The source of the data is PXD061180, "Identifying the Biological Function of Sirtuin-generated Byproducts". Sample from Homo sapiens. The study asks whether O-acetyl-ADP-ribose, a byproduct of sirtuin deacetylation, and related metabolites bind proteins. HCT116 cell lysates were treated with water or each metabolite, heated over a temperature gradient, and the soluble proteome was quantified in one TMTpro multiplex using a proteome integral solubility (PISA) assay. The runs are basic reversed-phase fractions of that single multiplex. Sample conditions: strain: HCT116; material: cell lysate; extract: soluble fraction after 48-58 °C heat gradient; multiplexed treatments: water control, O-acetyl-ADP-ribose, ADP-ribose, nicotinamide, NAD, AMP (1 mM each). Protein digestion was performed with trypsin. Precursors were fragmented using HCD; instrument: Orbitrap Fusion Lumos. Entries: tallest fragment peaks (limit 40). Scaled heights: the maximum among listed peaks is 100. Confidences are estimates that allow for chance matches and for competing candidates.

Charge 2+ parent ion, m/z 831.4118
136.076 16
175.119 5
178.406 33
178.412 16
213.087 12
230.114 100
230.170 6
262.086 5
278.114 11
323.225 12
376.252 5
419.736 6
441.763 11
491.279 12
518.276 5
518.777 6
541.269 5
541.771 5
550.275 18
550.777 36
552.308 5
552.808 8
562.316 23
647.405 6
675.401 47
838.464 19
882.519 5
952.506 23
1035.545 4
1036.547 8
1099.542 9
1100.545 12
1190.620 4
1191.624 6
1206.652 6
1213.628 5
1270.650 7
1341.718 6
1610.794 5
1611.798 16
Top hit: (tmtpro)-ADAIYNM(ox)IGYPN (99%)
Elemental formula: C68[13C]7H113N15[15N]2O23S; Calculated mass: 1660.8091 Da; Precursor mass error: -0.1 ppm; Explained intensity: 53%; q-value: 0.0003; Source protein: Endothelin-converting enzyme 1 (ECE1, P42892); Position in protein: 497-508; Precursor neutral mass: 1660.809 Da; Peptide ends: one end was not made by the enzyme
Peak labels:
136.076 16 Imm-Y
175.119 5 ?
178.406 33 ?
178.412 16 ?
213.087 12 y(2)-NH3
230.114 100 y(2)
230.170 6 ?
262.086 5 int(NM(ox))
278.114 11 int(YN)
323.225 12 ?
376.252 5 b(1)
419.736 6 ?
441.763 11 ?
491.279 12 b(2)
518.276 5 ?
518.777 6 ?
541.269 5 ?
541.771 5 ?
550.275 18 ?
550.777 36 ?
552.308 5 ?
552.808 8 ?
562.316 23 b(3)
647.405 6 a(4)
675.401 47 b(4)
838.464 19 b(5)
882.519 5 ?
952.506 23 b(6)
1035.545 4 b(7)-CH4SO
1036.547 8 ?
1099.542 9 b(7)
1100.545 12 ?
1190.620 4 ?
1191.624 6 ?
1206.652 6 ?
1213.628 5 ?
1270.650 7 ?
1341.718 6 ?
1610.794 5 ?
1611.798 16 ?